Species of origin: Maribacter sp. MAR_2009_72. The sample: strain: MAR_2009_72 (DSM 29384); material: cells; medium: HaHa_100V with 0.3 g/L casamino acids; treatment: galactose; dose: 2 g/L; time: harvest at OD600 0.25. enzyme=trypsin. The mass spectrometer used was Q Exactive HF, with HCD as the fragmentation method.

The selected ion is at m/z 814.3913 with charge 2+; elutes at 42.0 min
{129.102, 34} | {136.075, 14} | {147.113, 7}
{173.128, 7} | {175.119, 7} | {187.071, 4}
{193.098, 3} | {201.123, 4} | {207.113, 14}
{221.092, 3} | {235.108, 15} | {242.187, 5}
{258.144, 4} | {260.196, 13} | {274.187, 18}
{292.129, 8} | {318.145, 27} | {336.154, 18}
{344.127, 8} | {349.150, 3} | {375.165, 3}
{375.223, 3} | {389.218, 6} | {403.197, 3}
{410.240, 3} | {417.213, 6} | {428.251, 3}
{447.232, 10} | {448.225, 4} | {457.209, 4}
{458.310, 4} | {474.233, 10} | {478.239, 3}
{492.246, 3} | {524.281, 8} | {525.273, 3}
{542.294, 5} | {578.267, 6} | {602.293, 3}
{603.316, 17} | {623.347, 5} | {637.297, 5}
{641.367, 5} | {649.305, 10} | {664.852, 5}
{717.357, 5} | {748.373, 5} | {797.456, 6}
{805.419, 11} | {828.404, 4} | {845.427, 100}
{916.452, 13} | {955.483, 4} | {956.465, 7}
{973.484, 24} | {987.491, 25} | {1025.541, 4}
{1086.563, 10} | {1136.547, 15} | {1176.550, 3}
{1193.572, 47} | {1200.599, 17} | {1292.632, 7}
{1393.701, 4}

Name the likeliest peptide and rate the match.
AYTVGYQPVAMGNTR
Reliability: 0.90
Alternatives: none in contention

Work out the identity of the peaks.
{"y1": 175.119, "y4": 447.232, "y5": 578.267, "y6": 649.305, "y7": 748.373, "y8": 845.427, "y9": 973.484, "y10": 1136.547, "y11": 1193.572, "y12": 1292.632, "y13": 1393.701, "b2": 235.108, "b3": 336.154, "b5": 492.246, "y8-NH3": 828.404, "y9-H2O": 955.483, "y9-NH3": 956.465, "y9-H2O 2+": 478.239, "y11-NH3": 1176.550, "b3-H2O": 318.145, "b4-H2O": 417.213, "b5-H2O": 474.233, "b6-H2O": 637.297, "a2": 207.113, "internal TV-CO": 173.128, "internal GY-CO": 193.098, "internal TV": 201.123, "internal GY": 221.092, "internal TVG": 258.144, "internal YQ": 292.129, "internal GYQ": 349.150, "imm Y": 136.075}

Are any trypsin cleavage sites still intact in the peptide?
None present.

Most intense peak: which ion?
The identity of the m/z 845.427 peak is y8: the last 8 residues (PVAMGNTR), charge 1+.

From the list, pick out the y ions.
y1, y4, y5, y6, y7, y8, y9, y10, y11, y12 and y13.